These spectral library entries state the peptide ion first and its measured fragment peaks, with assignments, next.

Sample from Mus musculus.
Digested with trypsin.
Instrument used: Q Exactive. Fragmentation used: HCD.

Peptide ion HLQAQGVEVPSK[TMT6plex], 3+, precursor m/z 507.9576
101.071:6 <imm. Q>;
102.055:16 <imm. E>;
110.071:54 <imm. H>;
120.081:13;
136.076:5;
152.056:14;
156.077:10;
157.097:11 <int(GV)>;
158.092:3;
173.150:4;
175.119:13;
175.156:3;
176.160:5;
183.113:5;
185.092:4 <int(PS)>;
188.159:6;
201.123:5;
223.155:11 <a2>;
226.082:3;
230.170:66 <tag ion>;
244.093:5;
248.181:38;
251.150:23 <b2>;
272.192:3;
280.684:37 <y3 2+>;
289.656:5 <b5 2+>;
290.191:6;
318.166:9 <b6 2+>;
331.217:9;
361.197:22 <b3-H2O>;
376.275:51 <y1>;
379.208:11 <b3>;
442.217:5;
445.296:4 <y2-H2O>;
450.246:13 <b4>;
463.307:59 <y2>;
467.272:7;
473.292:5;
474.239:10;
489.268:4;
499.267:5;
536.309:4;
542.350:5 <y3-H2O>;
559.360:4;
560.360:100 <y3>;
574.375:10;
578.304:12 <b5>;
587.324:4;
618.301:3 <b6-NH3>;
632.362:4;
635.325:34 <b6>;
657.331:4;
659.432:3 <y4>;
684.376:7;
706.399:7 <a7>;
734.393:16 <b7>;
785.423:7;
835.440:3 <a8>;
856.461:11;
857.462:21;
860.468:15;
863.436:17 <b8>;
1030.920:3;
1034.147:3
ID confidence: almost certain